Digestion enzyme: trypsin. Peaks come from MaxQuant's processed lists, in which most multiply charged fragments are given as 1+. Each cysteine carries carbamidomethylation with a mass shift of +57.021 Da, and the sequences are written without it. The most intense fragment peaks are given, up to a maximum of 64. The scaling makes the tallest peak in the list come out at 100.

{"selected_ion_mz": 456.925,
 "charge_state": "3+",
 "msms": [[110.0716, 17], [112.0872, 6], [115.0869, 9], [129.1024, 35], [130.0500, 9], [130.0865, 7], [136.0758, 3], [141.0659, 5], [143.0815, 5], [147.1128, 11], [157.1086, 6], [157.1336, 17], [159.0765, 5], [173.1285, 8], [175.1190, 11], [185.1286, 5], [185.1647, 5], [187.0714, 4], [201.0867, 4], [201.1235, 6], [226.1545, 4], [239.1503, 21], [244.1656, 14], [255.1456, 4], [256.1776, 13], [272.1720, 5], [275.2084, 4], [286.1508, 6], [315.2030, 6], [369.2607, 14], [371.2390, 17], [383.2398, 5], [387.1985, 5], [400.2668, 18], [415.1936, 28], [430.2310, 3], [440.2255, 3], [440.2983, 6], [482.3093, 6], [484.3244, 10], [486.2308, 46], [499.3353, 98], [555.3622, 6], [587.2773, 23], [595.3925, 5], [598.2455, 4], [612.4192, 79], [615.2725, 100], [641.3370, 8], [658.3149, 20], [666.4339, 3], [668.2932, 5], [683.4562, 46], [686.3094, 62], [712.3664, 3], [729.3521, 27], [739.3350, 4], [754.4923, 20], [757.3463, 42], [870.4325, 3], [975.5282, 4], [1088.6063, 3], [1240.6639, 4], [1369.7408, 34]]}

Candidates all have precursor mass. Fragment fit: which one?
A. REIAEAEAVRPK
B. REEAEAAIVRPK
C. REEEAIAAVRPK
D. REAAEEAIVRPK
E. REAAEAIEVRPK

B = REEAEAAIVRPK. Looking at matched b and y ions, we get 6 for A, 14 for B, 9 for C, 10 for D and 7 for E.

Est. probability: 99%
Labelled peaks: imm R-NH3 at 112.0872, int(AA-CO) at 115.0869, y1-H2O at 129.1024, y1-NH3 at 130.0865, int(AA) at 143.0815, y1 at 147.1128, int(AI-CO) at 157.1336, int(AI) at 185.1286, int(EA) at 201.0867, y2-H2O at 226.1545, y2 at 244.1656, int(VR) at 256.1776, b2 at 286.1508, int(IVR) at 369.2607, y3-NH3 at 383.2398, a3 at 387.1985, y3 at 400.2668, b3 at 415.1936, int(AIVR) at 440.2983, y4-NH3 at 482.3093, b4 at 486.2308, y4 at 499.3353, a5 at 587.2773, y5-NH3 at 595.3925, b5-NH3 at 598.2455, y5 at 612.4192, b5 at 615.2725, a6 at 658.3149, y6-NH3 at 666.4339, b6-H2O at 668.2932, y6 at 683.4562, b6 at 686.3094, a7 at 729.3521, b7-H2O at 739.3350, y7 at 754.4923, b7 at 757.3463, b8 at 870.4325